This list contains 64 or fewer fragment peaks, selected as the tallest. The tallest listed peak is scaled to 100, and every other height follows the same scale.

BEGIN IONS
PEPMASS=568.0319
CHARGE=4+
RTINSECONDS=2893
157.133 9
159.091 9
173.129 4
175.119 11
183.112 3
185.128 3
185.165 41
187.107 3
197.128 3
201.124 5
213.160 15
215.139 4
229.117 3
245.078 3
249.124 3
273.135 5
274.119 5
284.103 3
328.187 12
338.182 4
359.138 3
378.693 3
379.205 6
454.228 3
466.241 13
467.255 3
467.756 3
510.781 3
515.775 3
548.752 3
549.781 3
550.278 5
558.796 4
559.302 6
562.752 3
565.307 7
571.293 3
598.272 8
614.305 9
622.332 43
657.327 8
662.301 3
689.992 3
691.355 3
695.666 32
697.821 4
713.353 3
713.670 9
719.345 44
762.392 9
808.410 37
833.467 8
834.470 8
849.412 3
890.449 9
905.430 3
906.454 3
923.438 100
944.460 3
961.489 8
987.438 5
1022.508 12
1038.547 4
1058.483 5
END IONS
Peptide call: LADELRSEQEHAQAQEKMR
Assignment confidence: confident, 99%
Molecular formula: C92H153N31O34S
Precursor error: +3.0 ppm
Matched intensity: 25%
Cleavages seen: 10 of 18
Neutral mass: 2268.098 Da
Residues whose order the peaks leave open: E4-Q9, Q15-M18
Assigned peaks:
y18^3 719.345
y17^3 695.666
y1 175.119
y7 890.449
y10^2 614.305
a2 157.133
y6 762.392
y8 961.489
y16^3 657.327
y9^2 549.781
b2 185.128
y5 691.355
y8-NH3 944.460

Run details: The sample: organism: Pseudodiploria strigosa; material: coral nubbin (tissue with skeleton). Digestion protease: trypsin. Instrument | Orbitrap Fusion Lumos.